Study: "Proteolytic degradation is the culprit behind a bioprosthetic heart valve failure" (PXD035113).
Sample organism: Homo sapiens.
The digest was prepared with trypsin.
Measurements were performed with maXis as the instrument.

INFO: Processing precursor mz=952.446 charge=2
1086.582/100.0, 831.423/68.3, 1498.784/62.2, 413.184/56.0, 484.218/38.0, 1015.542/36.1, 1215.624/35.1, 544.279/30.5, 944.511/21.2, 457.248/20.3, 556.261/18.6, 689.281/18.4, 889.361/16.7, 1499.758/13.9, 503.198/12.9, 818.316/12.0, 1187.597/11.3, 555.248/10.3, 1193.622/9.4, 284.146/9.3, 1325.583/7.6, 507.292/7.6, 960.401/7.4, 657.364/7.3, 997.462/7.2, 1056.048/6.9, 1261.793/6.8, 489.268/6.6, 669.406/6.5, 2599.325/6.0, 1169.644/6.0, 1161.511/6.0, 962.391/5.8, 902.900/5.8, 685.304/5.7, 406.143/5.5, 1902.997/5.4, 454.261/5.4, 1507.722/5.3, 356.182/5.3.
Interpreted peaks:
406.143,b3
413.184,internal PWE
457.248,y3
484.218,internal PWEA
503.198,b4
544.279,y4
657.364,y5
689.281,b5
818.316,b6
831.423,y7
889.361,b7
944.511,y8
960.401,b8
1015.542,y9
1086.582,y10
1215.624,y11
1498.784,y13
Ranked matches: {"(pyro)-QYMPWEAALSSLSYFK": "very strong"}
Bond coverage: 10 of 15
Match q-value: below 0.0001
Protein's organism: Homo sapiens
Order not fixed by the main ion series: Q1-M3, Y14-K16